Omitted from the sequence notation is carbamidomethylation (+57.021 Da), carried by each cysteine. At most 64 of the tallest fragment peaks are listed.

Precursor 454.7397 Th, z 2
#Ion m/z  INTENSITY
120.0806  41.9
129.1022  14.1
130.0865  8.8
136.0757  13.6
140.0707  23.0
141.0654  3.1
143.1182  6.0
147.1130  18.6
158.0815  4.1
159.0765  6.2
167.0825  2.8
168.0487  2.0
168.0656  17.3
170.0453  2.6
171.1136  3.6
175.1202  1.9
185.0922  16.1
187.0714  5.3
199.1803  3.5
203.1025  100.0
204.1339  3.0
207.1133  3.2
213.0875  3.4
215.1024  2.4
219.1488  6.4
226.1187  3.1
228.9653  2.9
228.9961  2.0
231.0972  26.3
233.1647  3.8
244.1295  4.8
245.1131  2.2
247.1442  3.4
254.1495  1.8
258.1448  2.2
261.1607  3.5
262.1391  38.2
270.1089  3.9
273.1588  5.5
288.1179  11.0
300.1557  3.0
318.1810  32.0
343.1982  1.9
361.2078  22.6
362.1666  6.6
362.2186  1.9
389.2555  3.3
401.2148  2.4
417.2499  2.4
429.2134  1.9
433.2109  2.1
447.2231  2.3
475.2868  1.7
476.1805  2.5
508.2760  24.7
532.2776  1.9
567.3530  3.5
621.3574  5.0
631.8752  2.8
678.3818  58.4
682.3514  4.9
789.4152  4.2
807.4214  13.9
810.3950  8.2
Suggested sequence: TEGLFVDK - firm
PTMs: none
Formula: C41H65N9O14
Precursor mass error: -0.3 ppm
Backbone bonds with an ion: 7 of 7
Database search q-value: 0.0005
Stretches of unproven order: none
Peak annotations: y1+ at 147.1130, y2+ at 262.1391, y3+ at 361.2078, y4+ at 508.2760, y5+ at 621.3574, y6+ at 678.3818, y7+ at 807.4214, b2+ at 231.0972, b3+ at 288.1179, y1-H2O+ at 129.1022, y1-NH3+ at 130.0865, y2-H2O+ at 244.1295, y2-NH3+ at 245.1131, y3-H2O+ at 343.1982, y7-H2O+ at 789.4152, b2-H2O+ at 213.0875, b3-H2O+ at 270.1089, a2+ at 203.1025, int(GL-CO) at 143.1182, int(EG-CO) at 159.0765, int(GL) at 171.1136, int(EG) at 187.0714, int(VD) at 215.1024, int(FV-CO) at 219.1488, int(LF-CO) at 233.1647, int(FV) at 247.1442, int(LF) at 261.1607, int(EGL) at 300.1557, int(GLF) at 318.1810, int(GLFV) at 417.2499, int(EGLF) at 447.2231, immonium F at 120.0806

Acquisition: Experimental condition: organism: Metallosphaera javensis; material: whole cells; treatment: none (host monoculture). Digested with trypsin. The peptide ions were fragmented by HCD; the mass spectrometer was Orbitrap Exploris 480.